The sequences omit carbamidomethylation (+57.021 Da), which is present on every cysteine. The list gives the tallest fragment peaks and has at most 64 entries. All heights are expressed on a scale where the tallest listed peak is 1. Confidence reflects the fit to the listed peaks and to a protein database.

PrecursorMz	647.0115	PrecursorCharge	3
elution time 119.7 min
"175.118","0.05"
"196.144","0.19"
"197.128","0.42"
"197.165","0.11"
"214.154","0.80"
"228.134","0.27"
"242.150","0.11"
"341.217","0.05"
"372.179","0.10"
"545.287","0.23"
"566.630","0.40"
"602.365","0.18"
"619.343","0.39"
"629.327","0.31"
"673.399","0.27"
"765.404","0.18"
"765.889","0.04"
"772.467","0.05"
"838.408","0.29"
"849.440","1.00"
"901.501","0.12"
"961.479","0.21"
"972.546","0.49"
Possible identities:
  QLPASEQNVAEVAGLKER (0.90)
Mods: none | Error: -2.3 ppm | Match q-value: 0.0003 | Species: Pseudomonas putida | Observed mass: 1938.013 Da | Order taken from the database: Q1-L2, P3-A4, S5-V9, G14-E17
Labelled peaks:
175.118: y1
602.365: y5
673.399: y6
772.467: y7
901.501: y8
972.546: y9
765.404: y14^2
849.440: y16^2
566.630: y16^3
242.150: b2
214.154: a2
228.134: int(VAG)
341.217: int(VAGL)

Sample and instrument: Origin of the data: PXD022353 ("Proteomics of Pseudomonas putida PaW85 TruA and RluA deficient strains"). The biological material was derived from Pseudomonas putida KT2440. Sample details: strain: PaW85 (KT2440 isogenic); material: whole cells; genotype: truA deletion; medium: M9 glucose + casamino acids; time: mid-log phase. Digestion protease: trypsin. Measurements were performed with LTQ Orbitrap XL as the instrument.